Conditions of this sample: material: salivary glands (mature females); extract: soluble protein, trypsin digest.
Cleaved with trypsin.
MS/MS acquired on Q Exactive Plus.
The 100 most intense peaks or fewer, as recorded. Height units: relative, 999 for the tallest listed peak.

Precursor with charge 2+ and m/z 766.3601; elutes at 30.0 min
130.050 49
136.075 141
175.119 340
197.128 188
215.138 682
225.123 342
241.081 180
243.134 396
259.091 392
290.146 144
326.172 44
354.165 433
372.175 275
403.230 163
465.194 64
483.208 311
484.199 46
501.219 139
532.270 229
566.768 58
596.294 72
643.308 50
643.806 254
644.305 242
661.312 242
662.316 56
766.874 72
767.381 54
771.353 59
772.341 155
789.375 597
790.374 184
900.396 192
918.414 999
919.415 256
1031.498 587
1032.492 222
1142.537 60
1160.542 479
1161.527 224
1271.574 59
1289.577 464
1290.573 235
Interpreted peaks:
mz,ion
175.12,y1
215.14,a2
225.12,b2-18
241.08,internal-EE-18
243.13,b2
259.09,internal-EE
290.15,y2
354.17,b3-18
372.18,b3
403.23,y3
483.21,b4-18
501.22,b4
532.27,y4
596.29,b5-18
643.31,y5-18
661.31,y5
662.32,y5+i
772.34,y6-17
789.38,y6
790.37,y6+i
900.40,y7-18
918.41,y7
919.42,y7+i
1031.50,y8
1032.49,y8+i
1142.54,y9-18
1160.54,y9
1271.57,y10-18
1289.58,y10
1290.57,y10+i
Peptide: ELEELEQEELDR (confidence 99%)
Formula: C63H102N16O28
Monoisotopic mass: 1530.7049 Da
Mass error: +0.5 ppm
Cleavages seen: 10 of 11
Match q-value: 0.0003
Order not fixed by the main ion series: E1-L2